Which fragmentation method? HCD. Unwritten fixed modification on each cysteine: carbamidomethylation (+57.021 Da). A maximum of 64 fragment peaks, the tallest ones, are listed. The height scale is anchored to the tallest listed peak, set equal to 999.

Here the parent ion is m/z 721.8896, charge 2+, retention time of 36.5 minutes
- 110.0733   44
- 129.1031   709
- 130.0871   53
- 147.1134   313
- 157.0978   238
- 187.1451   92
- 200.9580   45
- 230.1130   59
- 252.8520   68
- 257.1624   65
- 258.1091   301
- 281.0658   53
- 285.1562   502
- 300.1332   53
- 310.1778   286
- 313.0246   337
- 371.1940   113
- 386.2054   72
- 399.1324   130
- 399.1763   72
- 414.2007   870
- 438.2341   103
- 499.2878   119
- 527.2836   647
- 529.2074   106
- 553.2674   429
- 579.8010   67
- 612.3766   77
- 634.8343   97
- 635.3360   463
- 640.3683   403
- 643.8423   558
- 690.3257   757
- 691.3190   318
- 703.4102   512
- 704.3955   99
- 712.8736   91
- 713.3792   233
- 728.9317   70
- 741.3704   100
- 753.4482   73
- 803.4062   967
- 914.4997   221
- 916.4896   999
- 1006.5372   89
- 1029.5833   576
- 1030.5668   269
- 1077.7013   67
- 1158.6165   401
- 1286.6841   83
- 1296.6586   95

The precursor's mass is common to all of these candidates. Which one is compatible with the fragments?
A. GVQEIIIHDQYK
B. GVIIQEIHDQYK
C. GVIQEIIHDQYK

A: GVQEIIIHDQYK.

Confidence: high, 99%
Fragment matches: 110.0733 imm. H | 129.1031 a2+ | 130.0871 y1-NH3+ | 147.1134 y1+ | 157.0978 b2+ | 230.1130 int. QE-CO | 257.1624 a3+ | 258.1091 int. QE | 285.1562 b3+ | 310.1778 y2+ | 371.1940 int. QEI | 386.2054 a4+ | 414.2007 b4+ | 438.2341 y3+ | 499.2878 a5+ | 527.2836 b5+ | 553.2674 y4+ | 612.3766 a6+ | 634.8343 y10-H2O++ | 635.3360 y10-NH3++ | 640.3683 b6+ | 643.8423 y10++ | 690.3257 y5+ | 712.8736 parent-H2O++ | 713.3792 parent-NH3++ | 753.4482 b7+ | 803.4062 y6+ | 916.4896 y7+ | 1029.5833 y8+ | 1158.6165 y9+ | 1286.6841 y10+ | 1296.6586 b11+